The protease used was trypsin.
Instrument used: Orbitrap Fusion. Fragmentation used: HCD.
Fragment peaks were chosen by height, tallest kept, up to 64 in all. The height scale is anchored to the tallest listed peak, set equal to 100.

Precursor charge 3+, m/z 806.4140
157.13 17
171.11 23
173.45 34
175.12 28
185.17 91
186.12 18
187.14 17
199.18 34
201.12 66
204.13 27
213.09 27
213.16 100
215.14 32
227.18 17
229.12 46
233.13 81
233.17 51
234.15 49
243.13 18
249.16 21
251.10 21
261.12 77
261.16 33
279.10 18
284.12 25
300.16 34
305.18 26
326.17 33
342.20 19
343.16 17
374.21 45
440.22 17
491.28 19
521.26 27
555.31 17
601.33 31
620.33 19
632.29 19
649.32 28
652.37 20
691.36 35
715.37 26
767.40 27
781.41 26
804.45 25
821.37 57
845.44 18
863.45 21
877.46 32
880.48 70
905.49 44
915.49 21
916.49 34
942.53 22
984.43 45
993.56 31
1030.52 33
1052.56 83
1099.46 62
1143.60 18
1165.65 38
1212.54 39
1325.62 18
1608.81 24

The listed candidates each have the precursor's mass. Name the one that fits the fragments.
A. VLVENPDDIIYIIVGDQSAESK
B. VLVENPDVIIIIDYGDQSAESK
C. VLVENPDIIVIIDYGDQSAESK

C (VLVENPDIIVIIDYGDQSAESK). Ion matches (b and y): 8 for A, 12 for B and 14 for C.

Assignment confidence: 90%
Matched peaks: 213.16 b2, 185.17 a2, 880.48 b8, 1099.46 y10, 821.37 y8, 234.15 y2, 984.43 y9, 1212.54 y11, 326.17 internal PDI, 993.56 b9, 649.32 y6, 521.26 y5, 767.40 b7, 863.45 b8-NH3, 652.37 b6, 342.20 internal LVE, 632.29 y6-NH3, 1325.62 y12, 555.31 b5, 343.16 internal VEN, 440.22 internal VENP